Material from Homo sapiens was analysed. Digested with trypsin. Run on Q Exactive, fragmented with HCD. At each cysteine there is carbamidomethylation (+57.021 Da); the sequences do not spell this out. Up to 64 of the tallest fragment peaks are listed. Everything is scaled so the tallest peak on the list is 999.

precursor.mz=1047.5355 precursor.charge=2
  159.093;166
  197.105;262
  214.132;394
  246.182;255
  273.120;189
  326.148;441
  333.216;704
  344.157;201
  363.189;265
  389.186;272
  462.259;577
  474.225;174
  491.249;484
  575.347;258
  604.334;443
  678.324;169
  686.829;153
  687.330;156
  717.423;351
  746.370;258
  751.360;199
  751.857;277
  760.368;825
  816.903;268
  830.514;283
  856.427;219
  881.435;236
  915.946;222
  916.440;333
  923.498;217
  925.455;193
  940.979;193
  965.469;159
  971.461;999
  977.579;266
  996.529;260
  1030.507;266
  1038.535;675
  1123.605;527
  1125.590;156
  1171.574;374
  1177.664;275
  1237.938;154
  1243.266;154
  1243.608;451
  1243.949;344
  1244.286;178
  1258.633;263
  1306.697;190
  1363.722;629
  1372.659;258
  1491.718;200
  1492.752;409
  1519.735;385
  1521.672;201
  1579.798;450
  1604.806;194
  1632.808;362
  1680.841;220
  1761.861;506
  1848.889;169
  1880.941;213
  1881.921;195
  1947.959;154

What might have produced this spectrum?
GRPGSGTSGVDSLSNFIESVK
Conf.: very high

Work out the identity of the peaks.
197.11 → b(2)-NH3+
214.13 → b(2)+
246.18 → y(2)+
333.22 → y(3)+
462.26 → y(4)+
575.35 → y(5)+
678.32 → b(15)-NH3++
686.83 → b(15)++
687.33 → b(15)++ iso1
751.36 → b(16)-H2O++
751.86 → b(16)-NH3++
760.37 → b(16)++
816.90 → b(17)++
856.43 → b(10)+
881.44 → b(18)++
915.95 → b(19)-H2O++
916.44 → b(19)-NH3++
923.50 → y(8)+
940.98 → y(19)++
965.47 → b(20)-H2O++
971.46 → b(11)+
1038.54 → precursor-H2O++
1123.61 → y(10)+
1171.57 → b(13)+
1258.63 → b(14)+
1372.66 → b(15)+
1519.74 → b(16)+
1604.81 → a(17)+
1632.81 → b(17)+
1761.86 → b(18)+
1848.89 → b(19)+
1880.94 → y(19)+
1947.96 → b(20)+

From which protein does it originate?
RNA-binding protein 12B (RBM12B, Q8IXT5), residues 94 to 114.